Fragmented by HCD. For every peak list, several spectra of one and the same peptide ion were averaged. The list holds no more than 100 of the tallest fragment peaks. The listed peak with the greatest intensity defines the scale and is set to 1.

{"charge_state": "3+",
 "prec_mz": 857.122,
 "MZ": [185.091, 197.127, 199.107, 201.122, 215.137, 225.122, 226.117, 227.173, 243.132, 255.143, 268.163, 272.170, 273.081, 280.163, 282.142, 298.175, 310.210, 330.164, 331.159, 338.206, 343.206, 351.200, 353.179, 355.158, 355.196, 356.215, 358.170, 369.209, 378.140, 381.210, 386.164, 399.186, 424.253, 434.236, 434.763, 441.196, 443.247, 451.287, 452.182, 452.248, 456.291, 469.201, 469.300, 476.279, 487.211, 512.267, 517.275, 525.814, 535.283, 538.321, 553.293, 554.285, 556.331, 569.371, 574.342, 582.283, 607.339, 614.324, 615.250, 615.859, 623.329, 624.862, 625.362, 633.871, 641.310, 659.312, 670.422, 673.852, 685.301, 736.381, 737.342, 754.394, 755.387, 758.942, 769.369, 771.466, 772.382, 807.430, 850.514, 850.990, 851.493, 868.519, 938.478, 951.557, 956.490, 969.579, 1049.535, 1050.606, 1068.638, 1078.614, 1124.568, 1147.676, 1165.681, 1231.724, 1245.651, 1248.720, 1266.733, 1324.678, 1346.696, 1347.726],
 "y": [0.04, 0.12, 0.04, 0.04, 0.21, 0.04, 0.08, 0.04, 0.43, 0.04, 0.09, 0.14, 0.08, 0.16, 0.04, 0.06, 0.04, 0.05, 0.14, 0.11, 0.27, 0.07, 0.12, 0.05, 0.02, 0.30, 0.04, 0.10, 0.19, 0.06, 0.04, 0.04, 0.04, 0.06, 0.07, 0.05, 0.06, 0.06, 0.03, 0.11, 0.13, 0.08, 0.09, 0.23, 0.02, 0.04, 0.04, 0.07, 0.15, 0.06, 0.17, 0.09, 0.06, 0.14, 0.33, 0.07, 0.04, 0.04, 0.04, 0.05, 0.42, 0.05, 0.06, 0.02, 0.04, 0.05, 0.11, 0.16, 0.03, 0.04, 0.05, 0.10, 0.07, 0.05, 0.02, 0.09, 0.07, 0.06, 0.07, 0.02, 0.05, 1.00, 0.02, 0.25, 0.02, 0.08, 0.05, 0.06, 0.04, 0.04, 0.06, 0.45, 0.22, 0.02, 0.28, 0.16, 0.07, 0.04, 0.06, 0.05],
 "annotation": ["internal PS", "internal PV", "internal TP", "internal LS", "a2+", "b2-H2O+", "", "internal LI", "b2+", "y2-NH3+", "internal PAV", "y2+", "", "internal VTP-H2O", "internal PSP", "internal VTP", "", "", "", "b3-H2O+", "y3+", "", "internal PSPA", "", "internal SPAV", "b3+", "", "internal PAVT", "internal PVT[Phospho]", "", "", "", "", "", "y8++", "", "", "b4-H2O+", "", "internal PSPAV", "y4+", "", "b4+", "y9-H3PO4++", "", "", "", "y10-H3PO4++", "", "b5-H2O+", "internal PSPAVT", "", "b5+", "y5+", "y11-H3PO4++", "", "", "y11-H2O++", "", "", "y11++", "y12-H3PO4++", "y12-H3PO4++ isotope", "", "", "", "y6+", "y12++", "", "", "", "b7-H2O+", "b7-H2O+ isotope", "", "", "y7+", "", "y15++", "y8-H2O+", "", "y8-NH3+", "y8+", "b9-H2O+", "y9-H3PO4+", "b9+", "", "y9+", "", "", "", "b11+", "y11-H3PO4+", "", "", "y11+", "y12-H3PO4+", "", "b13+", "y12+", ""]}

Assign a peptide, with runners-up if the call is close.
ELILSSEPSPAVTPVT[Phospho]PTTLIAPR
Conf.: confident

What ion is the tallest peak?
At m/z 868.519: y8+, corresponding to the last 8 residues (PTTLIAPR), charge 1+.

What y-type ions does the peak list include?
y2, y3, y4, y5, y6, y7, y8, y9, y11, y12 and y15.

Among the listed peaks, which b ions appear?
b2, b3, b4, b5, b9, b11 and b13.